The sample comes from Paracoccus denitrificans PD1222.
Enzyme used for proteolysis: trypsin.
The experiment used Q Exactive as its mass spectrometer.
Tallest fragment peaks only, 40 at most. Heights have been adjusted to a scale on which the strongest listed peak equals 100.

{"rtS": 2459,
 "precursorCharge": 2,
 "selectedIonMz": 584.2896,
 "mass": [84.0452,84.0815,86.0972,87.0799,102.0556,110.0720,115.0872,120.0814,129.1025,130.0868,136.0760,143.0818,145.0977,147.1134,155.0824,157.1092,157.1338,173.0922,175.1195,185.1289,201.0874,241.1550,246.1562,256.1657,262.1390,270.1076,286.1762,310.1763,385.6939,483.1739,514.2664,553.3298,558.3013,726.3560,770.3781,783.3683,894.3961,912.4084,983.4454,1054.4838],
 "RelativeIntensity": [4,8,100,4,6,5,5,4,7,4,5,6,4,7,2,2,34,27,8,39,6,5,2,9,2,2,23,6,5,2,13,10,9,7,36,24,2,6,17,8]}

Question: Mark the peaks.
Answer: 84.0452 imm E-H2O | 84.0815 imm K-NH3 | 86.0972 imm L/I | 102.0556 imm E | 115.0872 int AA-CO | 120.0814 imm F | 129.1025 y1-H2O | 130.0868 y1-NH3 | 136.0760 imm Y | 143.0818 int AA | 147.1134 y1 | 155.0824 int GP | 157.1338 a2 | 173.0922 int AE-CO | 185.1289 b2 | 201.0874 int AE | 256.1657 b3 | 270.1076 int GPD | 310.1763 y2 | 514.2664 y4 | 783.3683 y7 | 894.3961 y8-H2O | 912.4084 y8 | 983.4454 y9 | 1054.4838 y10

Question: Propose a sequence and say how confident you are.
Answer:
1) IAAEGPDGFYK - 0.99

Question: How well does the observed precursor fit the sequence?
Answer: Since the calculated m/z is 584.2877, the error works out to +3.3 ppm.